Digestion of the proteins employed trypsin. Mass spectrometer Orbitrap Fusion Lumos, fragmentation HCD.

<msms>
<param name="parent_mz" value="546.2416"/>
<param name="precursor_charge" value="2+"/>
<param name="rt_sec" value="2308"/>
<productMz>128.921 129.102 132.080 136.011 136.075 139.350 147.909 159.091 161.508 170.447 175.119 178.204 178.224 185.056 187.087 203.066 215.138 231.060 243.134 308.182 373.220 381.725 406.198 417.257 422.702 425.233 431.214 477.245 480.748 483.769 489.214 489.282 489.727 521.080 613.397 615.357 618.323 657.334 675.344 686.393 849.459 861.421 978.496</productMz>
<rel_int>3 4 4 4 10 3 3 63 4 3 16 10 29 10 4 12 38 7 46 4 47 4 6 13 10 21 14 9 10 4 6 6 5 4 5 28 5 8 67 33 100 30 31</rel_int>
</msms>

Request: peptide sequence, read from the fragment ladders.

A neutral mass of 1090.469 Da follows from the precursor at m/z 546.2416 with charge 2+.

The y ions, taken from the C-terminus, build up from water plus a proton (19.018):
y1 175.119: +156.101 = R
y ion 417.257: +242.138 = maybe E + L/I, or K + N; order not shown
y ion 675.344: +258.087 = a gap consistent with E + E
y ion 861.421: +186.077 = W
Spacing between the final y ion and MH+: 230.05 = a gap consistent with D + D

Result: <gap 230.05>W<gap 258.087><gap 242.138>R, incomplete where a mass is shown.

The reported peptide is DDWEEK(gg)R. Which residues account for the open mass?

The gap of 230.05 is DD, calculated 230.054.
The gap of 258.087 is EE, calculated 258.085.
The gap of 242.138 is K(gg), calculated 242.138.
Peptide mass: 1090.468 Da (calculated).

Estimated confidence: 0.95
Fragment ions: immonium W at 159.091, y1 at 175.119, a2 at 203.066, b2 at 231.060, y2 at 417.257, y5-NH3++ at 422.702, y5++ at 431.214, y4-H2O at 657.334, y4 at 675.344, y5 at 861.421